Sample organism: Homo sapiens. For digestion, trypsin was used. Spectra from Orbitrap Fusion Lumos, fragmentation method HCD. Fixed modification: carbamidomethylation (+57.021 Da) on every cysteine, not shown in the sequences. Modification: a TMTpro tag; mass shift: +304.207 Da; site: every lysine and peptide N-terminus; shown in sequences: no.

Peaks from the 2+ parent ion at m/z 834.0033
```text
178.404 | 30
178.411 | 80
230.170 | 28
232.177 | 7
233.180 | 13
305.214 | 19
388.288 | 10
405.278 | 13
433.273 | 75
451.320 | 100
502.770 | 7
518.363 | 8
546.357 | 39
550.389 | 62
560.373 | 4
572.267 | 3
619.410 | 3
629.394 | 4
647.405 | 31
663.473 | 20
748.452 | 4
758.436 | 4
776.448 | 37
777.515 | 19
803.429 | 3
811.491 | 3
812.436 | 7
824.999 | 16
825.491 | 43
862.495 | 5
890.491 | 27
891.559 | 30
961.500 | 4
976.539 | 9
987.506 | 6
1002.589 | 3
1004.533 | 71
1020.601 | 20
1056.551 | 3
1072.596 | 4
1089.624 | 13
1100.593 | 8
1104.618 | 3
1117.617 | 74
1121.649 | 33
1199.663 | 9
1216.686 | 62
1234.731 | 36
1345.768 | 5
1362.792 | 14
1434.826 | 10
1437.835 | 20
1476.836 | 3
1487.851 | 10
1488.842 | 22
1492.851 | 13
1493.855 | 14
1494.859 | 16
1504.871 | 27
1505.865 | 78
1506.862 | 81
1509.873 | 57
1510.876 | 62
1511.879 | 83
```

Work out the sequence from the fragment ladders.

The precursor m/z of 834.0033 at charge 2+ translates to a neutral mass of 1665.992 Da.

y ladder as read from the C-terminus, with water plus a proton (19.018) as the base:
y1 451.320: +432.302 = K(+304.21)
y2 550.389: +99.069 = V
y3 663.473: +113.084 = L/I
y4 777.515: +114.042 = N
y5 891.559: +114.044 = N
y6 1020.601: +129.042 = E
y7 1121.649: +101.048 = T
y8 1234.731: +113.082 = L/I
Between the last y ion and the whole peptide (MH+): 432.27 = Q with the terminal +304.21

b series, read from the N-terminus, starting from a proton (1.007):
b1 433.273: +432.266 = Q with the terminal +304.21
b2 546.357: +113.084 = L/I
b3 647.405: +101.048 = T
b4 776.448: +129.043 = E
b5 890.491: +114.043 = N
b6 1004.533: +114.042 = N
b7 1117.617: +113.084 = L/I
b8 1216.686: +99.069 = V
Whole peptide (MH+, less water) minus the last b ion: 432.30 = K(+304.21)

The peptide that matches is QLTENNIVK, with a calculated mass of 1665.991 Da. The steps do not tell L from I, so the letters chosen there are not shown by the ladders.

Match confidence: very high
Peak labels: y1 451.320; b1 433.273; b7 1117.617; b6 1004.533; y2 550.389; b8 1216.686; precursor-17^2 825.491; b2 546.357; b4 776.448; y8 1234.731; y7 1121.649; b3 647.405; y5 891.559; b5 890.491; y3 663.473; y6 1020.601; y4 777.515; whole tag 305.214; precursor-18^2 824.999; a1 405.278; a7 1089.624; a6 976.539; b8-17 1199.663; b7-17 1100.593; a2 518.363; b6-17 987.506; a5 862.495; a4 748.452; b4-18 758.436; b3-18 629.394; y6-18 1002.589; y7-17 1104.618; a3 619.410